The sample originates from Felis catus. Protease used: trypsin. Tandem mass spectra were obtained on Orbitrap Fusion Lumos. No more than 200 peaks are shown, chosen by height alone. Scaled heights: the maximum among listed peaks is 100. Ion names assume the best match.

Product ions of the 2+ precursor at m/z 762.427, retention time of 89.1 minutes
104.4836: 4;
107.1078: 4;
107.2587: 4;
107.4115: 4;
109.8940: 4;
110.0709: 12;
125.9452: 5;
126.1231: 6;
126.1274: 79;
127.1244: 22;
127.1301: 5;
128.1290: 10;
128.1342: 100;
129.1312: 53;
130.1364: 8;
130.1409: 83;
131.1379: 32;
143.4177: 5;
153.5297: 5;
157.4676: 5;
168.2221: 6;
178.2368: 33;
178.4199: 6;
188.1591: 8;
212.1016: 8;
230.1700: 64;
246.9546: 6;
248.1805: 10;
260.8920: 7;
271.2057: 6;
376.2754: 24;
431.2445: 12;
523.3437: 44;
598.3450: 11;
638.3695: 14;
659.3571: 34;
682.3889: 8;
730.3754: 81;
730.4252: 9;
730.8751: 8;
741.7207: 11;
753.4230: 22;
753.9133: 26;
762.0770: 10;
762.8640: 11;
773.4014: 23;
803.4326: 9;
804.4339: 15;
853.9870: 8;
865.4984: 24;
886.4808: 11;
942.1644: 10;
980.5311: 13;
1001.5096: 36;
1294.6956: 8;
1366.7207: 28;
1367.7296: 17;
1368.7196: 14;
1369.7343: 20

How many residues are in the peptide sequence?
Residues: 9.

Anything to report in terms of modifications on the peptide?
Yes; a TMT 6/10/11-plex tag on the N-terminus and a TMT 6/10/11-plex tag on K9.

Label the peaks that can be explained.
m/z 126.1231: tag reporter
m/z 126.1274: tag reporter
m/z 127.1244: tag reporter
m/z 127.1301: tag reporter
m/z 128.1290: tag reporter
m/z 128.1342: tag reporter
m/z 129.1312: tag reporter
m/z 130.1364: tag reporter
m/z 130.1409: tag reporter
m/z 131.1379: tag reporter
m/z 230.1700: intact tag
m/z 376.2754: y_1
m/z 431.2445: b_2
m/z 523.3437: y_2
m/z 638.3695: y_3
m/z 659.3571: b_4
m/z 753.4230: precursor-18^2+
m/z 753.9133: precursor-17^2+
m/z 773.4014: b_5
m/z 865.4984: y_5
m/z 886.4808: b_6
m/z 980.5311: y_6
m/z 1001.5096: b_7

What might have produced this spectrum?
{"(tmt)-SNLDNIDFK(tmt)": 0.99}

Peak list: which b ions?
b2, b4, b5, b6 and b7.

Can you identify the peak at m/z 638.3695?
m/z 638.3695: y_3, the last 3 residues (DFK), charge 1+.

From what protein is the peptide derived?
Adenylosuccinate lyase (ADSL, A0ABI8ADP7), residues 73 to 81.

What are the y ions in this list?
y1, y2, y3, y5 and y6.